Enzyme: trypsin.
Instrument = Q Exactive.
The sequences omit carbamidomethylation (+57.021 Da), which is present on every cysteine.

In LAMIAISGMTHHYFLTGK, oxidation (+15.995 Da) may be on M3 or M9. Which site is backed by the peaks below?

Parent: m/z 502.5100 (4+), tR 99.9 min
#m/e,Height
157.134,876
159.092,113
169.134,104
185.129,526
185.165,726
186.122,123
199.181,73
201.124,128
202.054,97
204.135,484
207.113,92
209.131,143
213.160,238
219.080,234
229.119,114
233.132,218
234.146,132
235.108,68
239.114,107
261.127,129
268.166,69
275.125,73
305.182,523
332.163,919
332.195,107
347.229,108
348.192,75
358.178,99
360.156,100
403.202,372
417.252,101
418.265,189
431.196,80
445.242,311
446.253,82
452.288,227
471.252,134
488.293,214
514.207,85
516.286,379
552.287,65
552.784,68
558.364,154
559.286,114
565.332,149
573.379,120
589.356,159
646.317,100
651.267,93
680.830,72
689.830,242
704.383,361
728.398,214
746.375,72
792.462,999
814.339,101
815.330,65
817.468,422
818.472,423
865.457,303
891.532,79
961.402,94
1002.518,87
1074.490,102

Modified at M3: LAM(ox)IAISGMTHHYFLTGK. What is seen for b3 at 332.163, b4 at 445.242 and b5 at 516.286 fits M3 and does not fit M9.

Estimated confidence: almost certain, 99%
Peak labels:
204.135,y2
305.182,y3
418.265,y4
565.332,y5
728.398,y6
865.457,y7
1002.518,y8
552.287,y9++
646.317,y11++
689.830,y12++
746.375,y13++
559.286,y15+++
185.129,b2
332.163,b3
445.242,b4
516.286,b5
186.122,y2-H2O
201.124,y4-NH3++
680.830,y12-H2O++
268.166,b3-CH4SO
452.288,b5-CH4SO
157.134,a2
417.252,a4
488.293,a5
219.080,internal-AM(ox)
233.132,internal-M(ox)I-CO
239.114,internal-TH
261.127,internal-M(ox)I
275.125,internal-HH
403.202,internal-AM(ox)IA
552.784,y9++ iso1